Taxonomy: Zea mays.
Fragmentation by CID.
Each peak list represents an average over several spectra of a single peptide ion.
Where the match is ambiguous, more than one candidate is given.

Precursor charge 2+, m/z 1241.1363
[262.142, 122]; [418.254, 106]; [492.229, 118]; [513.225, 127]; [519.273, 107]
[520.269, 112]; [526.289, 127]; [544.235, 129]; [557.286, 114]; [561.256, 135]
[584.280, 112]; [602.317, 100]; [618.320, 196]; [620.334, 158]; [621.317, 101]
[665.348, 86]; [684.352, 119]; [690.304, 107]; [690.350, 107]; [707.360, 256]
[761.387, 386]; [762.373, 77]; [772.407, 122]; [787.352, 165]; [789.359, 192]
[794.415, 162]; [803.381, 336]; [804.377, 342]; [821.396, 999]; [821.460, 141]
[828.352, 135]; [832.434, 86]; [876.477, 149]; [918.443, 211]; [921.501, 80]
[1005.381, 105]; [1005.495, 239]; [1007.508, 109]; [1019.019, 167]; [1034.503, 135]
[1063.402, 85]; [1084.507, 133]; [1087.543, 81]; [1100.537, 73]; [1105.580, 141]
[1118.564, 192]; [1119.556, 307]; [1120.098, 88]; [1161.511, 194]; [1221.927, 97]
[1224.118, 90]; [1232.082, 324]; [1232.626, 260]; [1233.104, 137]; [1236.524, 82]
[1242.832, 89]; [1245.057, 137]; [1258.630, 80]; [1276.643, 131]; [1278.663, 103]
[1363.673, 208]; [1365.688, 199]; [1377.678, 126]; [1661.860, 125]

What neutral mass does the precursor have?
Multiplying (m/z − 1.00728) by 2 gives a neutral mass of 2480.258 Da.

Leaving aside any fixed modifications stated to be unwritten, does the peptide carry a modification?
No.

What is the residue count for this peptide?
Its length is 23 residues.

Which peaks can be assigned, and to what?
[(262.142, "y(2)"), (519.273, "b(4)"), (557.286, "internal PSISAT"), (602.317, "b(5)-H2O"), (620.334, "b(5)"), (707.360, "b(6)"), (761.387, "y(7)"), (803.381, "b(7)-H2O"), (804.377, "b(7)-NH3"), (821.396, "b(7)"), (918.443, "b(8)"), (1005.495, "b(9)"), (1087.543, "y(10)-NH3"), (1100.537, "b(10)-H2O"), (1118.564, "b(10)"), (1120.098, "y(21)++"), (1232.082, "prec-H2O++"), (1232.626, "prec-NH3++"), (1258.630, "b(12)-H2O"), (1276.643, "b(12)"), (1363.673, "y(13)"), (1377.678, "b(13)")]

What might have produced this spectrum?
LEYITSNPSISATVMLGSNQISR
Match confidence: 99%

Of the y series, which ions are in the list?
y2, y7, y13 and y21.

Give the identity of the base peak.
At m/z 821.396 the ion is b(7), which denotes the first 7 residues (LEYITSN), charge 1+.